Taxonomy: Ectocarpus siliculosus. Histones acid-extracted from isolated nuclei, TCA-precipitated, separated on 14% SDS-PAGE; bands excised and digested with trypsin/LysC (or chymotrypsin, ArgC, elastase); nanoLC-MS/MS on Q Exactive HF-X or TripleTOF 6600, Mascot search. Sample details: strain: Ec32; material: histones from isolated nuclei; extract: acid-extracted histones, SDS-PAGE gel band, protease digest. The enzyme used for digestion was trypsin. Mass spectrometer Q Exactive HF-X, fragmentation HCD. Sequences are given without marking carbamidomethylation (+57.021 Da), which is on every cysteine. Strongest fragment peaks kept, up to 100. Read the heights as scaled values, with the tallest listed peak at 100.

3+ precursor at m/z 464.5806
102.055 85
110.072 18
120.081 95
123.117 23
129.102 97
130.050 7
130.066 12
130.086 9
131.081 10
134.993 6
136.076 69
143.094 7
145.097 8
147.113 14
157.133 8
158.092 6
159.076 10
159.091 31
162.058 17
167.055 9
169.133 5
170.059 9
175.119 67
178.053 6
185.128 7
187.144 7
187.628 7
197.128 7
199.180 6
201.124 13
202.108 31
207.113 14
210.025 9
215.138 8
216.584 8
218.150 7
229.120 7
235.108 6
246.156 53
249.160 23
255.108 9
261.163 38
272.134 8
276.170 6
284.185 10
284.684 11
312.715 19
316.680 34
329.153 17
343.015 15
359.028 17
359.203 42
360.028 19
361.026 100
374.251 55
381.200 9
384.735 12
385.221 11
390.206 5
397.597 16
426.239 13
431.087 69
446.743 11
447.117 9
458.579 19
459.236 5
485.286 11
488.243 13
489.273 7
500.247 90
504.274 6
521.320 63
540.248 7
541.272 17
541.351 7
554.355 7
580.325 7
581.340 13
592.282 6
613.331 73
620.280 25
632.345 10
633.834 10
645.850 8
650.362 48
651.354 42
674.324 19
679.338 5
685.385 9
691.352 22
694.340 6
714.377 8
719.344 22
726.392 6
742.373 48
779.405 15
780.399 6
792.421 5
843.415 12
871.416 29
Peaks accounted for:
ion	m/z
imm E	102.06
imm F	120.08
y1-NH3+	158.09
y1+	175.12
y3++	187.63
y2+	246.16
b2-NH3+	255.11
y4++	261.16
b2+	272.13
y5-H2O++	316.68
y3+	374.25
y6-H2O++	381.20
b3+	385.22
y6++	390.21
y10+++	426.24
y7++	446.74
p-H2O+++	458.58
b4+	500.25
y4+	521.32
b5+	613.33
y5+	650.36
a6+	714.38
b6+	742.37
y6+	779.41
b7+	871.42
Peptide: DRLDLEEFKAR [high]
Elemental formula: C60H98N18O20
Theoretical neutral mass: 1390.7205 Da
Precursor error: -0.4 ppm
Cleavages seen: 10 of 10
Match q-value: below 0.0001
Taxon: Ectocarpus siliculosus
Measured neutral mass: 1390.720 Da
Order not shown by the fragments: none